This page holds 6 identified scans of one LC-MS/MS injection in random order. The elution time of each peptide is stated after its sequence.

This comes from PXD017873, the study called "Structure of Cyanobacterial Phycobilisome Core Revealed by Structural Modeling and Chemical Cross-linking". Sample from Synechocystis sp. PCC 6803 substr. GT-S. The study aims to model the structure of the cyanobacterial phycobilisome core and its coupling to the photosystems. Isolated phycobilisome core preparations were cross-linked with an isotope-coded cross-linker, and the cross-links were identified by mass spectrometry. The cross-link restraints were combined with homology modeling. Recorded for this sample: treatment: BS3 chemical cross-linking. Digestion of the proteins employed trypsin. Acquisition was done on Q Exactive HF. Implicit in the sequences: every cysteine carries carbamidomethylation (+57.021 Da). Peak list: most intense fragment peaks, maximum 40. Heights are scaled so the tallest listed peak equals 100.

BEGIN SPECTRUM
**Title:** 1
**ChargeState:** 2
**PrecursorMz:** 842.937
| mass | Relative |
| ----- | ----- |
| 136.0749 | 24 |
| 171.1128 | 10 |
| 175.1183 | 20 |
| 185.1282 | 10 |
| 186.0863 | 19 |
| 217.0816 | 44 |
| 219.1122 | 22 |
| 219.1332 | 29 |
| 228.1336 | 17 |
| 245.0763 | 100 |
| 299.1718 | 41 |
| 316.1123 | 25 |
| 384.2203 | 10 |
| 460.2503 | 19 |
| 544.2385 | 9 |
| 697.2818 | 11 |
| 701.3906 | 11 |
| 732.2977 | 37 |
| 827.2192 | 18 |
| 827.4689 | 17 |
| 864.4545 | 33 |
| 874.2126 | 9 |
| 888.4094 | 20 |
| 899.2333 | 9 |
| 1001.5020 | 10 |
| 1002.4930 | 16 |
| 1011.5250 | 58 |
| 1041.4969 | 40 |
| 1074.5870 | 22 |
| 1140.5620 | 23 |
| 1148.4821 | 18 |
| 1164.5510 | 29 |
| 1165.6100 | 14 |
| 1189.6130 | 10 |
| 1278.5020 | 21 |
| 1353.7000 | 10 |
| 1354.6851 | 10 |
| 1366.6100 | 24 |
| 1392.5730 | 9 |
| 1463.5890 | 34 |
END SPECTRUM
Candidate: AFLDNLFYLQGIDR
How sure: confident
Matched peaks: imm(Y) 136.0749, y1 175.1183, b2 219.1122, LQG internal 299.1718, y4 460.2503, b5-NH3 544.2385, y6 701.3906, y7 864.4545, y8 1011.5250
Eluted at 81.9 min

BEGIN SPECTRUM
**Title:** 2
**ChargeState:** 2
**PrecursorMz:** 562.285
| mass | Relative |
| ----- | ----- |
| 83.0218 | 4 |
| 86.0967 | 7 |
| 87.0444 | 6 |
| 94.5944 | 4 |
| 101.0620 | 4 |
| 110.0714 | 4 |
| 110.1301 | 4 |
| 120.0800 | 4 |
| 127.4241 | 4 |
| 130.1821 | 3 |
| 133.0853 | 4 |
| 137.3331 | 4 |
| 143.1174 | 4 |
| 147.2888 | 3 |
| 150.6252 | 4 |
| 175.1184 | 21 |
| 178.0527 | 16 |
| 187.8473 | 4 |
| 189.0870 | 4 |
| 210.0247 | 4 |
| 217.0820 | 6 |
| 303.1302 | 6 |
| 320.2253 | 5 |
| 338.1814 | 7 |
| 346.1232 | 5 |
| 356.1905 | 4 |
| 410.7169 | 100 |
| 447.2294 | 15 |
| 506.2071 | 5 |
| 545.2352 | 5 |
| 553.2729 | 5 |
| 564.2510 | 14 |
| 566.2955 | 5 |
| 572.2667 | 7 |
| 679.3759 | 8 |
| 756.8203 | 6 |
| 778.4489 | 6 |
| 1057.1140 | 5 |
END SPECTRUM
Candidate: SEEVLLDYR
How sure: confident
Matched peaks: imm(L/I) 86.0967, y1 175.1184, a2 189.0870, b2 217.0820, y2 338.1814, b3 346.1232, parent-H2O^2+ 553.2729, y4 566.2955, y5 679.3759, y6 778.4489
Eluted at 47.6 min

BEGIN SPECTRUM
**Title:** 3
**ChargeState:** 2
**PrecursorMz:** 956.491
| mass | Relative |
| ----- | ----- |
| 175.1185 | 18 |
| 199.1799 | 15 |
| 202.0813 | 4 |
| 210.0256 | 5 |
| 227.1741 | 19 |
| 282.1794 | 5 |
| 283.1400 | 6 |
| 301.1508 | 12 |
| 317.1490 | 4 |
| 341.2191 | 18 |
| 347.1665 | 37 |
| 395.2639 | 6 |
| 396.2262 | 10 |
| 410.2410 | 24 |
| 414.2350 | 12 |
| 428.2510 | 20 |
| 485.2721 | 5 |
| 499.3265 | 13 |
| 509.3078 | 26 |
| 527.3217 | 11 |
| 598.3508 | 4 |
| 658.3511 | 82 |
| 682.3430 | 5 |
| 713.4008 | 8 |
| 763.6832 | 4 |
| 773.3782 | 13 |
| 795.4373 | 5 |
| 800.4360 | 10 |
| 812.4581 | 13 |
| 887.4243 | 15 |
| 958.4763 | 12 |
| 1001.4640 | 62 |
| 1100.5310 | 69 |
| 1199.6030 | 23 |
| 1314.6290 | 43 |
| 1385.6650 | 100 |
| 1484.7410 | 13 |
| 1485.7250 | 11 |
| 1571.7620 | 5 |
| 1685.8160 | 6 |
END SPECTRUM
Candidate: LINSVADVVNNDPTIGDR
How sure: confident
Matched peaks: y1 175.1185, a2 199.1799, NS internal 202.0813, b2 227.1741, NSV-H2O internal 283.1400, NSV internal 301.1508, b3 341.2191, y3 347.1665, b4-H2O 410.2410, INSV internal 414.2350, b4 428.2510, a5 499.3265, b5-H2O 509.3078, b5 527.3217, b6 598.3508, y6 658.3511, y7 773.3782, b8 812.4581, y8 887.4243, y9 1001.4640, y10 1100.5310, y11 1199.6030, y12 1314.6290, y13 1385.6650, y14 1484.7410, y15 1571.7620, y16 1685.8160
Eluted at 54.6 min

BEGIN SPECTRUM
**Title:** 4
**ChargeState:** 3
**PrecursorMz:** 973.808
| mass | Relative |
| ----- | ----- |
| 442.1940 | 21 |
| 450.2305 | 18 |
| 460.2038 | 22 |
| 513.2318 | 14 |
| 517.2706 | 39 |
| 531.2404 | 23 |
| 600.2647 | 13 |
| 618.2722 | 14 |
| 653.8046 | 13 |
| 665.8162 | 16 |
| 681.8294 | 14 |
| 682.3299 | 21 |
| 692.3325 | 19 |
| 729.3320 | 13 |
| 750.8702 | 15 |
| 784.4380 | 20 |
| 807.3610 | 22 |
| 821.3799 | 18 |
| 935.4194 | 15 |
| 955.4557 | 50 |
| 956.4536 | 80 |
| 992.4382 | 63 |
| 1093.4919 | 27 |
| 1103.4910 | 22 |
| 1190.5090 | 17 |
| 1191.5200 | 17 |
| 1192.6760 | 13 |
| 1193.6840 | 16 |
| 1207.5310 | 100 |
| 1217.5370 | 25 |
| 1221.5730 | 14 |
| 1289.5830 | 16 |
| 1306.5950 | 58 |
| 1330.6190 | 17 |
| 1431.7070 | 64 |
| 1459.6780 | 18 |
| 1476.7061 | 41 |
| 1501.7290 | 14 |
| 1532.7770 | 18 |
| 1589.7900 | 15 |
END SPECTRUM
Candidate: ATDTAASSANNVNILGIVNTGQDNQSTSR
How sure: confident
Matched peaks: b5-H2O 442.1940, y4 450.2305, b5 460.2038, b6-H2O 513.2318, b6 531.2404, b7-H2O 600.2647, b7 618.2722, y12^2+ 653.8046, y6 692.3325, y7 807.3610, y8 935.4194, y9 992.4382, y10 1093.4919, b12 1103.4910, y11-NH3 1190.5090, y11-NH3 iso1 1191.5200, y11 1207.5310, b13 1217.5370, y12-NH3 1289.5830, y12 1306.5950, b14 1330.6190, y14-NH3 1459.6780, y14 1476.7061, y15 1589.7900
Eluted at 59.1 min

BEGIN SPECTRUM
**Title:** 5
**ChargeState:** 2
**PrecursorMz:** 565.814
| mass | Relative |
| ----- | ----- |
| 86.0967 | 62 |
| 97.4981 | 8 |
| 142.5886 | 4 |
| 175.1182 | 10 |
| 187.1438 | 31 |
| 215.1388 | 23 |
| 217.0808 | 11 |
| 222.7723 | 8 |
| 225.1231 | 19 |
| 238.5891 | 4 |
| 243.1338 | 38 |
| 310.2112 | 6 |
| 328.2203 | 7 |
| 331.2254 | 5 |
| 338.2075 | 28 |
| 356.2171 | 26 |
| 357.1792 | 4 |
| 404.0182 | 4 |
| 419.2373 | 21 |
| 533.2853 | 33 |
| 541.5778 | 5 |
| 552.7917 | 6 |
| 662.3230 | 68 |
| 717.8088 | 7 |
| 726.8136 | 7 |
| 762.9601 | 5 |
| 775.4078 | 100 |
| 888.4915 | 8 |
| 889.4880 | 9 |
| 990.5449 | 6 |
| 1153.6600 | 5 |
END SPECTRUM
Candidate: [Acetyl]-VTLLENPFR
How sure: confident
Matched peaks: imm(L/I) 86.0967, y1 175.1182, a2 215.1388, b2-H2O 225.1231, b2 243.1338, a3 328.2203, b3-H2O 338.2075, b3 356.2171, y3 419.2373, y4 533.2853, y5 662.3230, y6 775.4078, y7 888.4915, y7 iso1 889.4880
Eluted at 80.9 min

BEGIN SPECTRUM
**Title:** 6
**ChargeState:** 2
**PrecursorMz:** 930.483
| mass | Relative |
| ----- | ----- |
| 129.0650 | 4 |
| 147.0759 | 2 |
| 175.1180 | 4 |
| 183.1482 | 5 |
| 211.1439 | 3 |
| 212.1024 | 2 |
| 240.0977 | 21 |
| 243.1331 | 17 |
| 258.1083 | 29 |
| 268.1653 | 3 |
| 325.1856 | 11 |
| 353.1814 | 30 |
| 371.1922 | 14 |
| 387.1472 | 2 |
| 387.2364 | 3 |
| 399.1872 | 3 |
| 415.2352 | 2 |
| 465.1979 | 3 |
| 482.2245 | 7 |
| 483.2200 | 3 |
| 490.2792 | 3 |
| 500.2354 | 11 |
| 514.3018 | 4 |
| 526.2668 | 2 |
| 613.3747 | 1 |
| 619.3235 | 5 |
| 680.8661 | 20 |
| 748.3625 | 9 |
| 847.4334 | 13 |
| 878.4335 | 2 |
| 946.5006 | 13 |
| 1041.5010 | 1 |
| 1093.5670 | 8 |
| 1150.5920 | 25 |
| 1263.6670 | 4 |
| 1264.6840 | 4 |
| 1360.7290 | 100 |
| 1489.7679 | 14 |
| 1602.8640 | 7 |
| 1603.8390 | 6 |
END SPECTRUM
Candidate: EQLEPLGFVVEEALMR
How sure: confident
Matched peaks: y1 175.1180, PL-CO internal 183.1482, PL internal 211.1439, b2-H2O 240.0977, LE internal 243.1331, b2 258.1083, PLG internal 268.1653, b3-H2O 353.1814, b3 371.1922, PLGF internal 415.2352, b4-H2O 482.2245, y4 490.2792, b4 500.2354, PLGFV internal 514.3018, y5 619.3235, y12^2+ 680.8661, y6 748.3625, y7 847.4334, y8 946.5006, y9 1093.5670, y10 1150.5920, y11 1263.6670, y12 1360.7290, y13 1489.7679, y14 1602.8640
Eluted at 88.7 min